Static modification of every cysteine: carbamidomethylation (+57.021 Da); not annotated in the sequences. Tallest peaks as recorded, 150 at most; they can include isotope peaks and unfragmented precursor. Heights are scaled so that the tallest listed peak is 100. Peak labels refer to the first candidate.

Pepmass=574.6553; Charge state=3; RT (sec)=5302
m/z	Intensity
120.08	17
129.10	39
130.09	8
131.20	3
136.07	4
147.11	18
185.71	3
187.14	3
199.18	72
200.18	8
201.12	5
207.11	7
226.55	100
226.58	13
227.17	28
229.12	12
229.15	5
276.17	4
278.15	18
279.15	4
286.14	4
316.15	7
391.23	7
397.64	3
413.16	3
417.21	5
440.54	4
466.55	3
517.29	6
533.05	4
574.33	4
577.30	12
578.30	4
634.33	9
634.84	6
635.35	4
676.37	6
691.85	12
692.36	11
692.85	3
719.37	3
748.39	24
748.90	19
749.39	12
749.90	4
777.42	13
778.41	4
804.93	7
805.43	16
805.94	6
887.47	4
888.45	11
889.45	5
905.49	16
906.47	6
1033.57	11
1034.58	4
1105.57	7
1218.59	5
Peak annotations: 147.11 [y1 +K] | 278.15 [y2 +M] | 391.23 [y3 +I] | 577.30 [y5 +GE] | 676.37 [y6 +V] | 777.42 [y7 +T] | 905.49 [y8 +Q] | 1033.57 [y9 +K] | 517.29 [y9++] | 634.33 [y11++ +SF] | 691.85 [y12++ +D] | 748.39 [y13++ +I] | 804.93 [y14++ +L] | 227.17 [b2 +IL] | 129.10 [y1-H2O] | 130.09 [y1-NH3] | 887.47 [y8-H2O] | 888.45 [y8-NH3] | 199.18 [a2] | 201.12 [int(TV)] | 229.12 [int(ID)] | 276.17 [int(FK)] | 286.14 [int(VGE)] | 316.15 [int(IDS)] | 120.08 [immonium F] | 200.18 [a2 isotope] | 279.15 [y2 isotope] | 634.84 [y11++ isotope] | 692.36 [y12++ isotope] | 692.85 [y12++ 2nd isotope] | 748.90 [y13++ isotope] | 778.41 [y7 isotope] | 1034.58 [y9 isotope]
Rank 1: ILIDSFKQTVGEIMK [0.99]
Chemical formula: C78H132N18O23S; Theoretical neutral mass: 1720.9433 Da; Explained intensity: 64%; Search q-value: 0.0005; Stretches of unproven order: S5-F6, G11-E12

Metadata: The sample was sourced from Fervidobacterium changbaicum. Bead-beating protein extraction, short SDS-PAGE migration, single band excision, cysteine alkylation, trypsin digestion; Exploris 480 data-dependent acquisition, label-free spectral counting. Experimental condition: strain: CBS-1; genome: CP026721. Peptides were produced with trypsin as the protease. The peptides were measured on Orbitrap Exploris 480.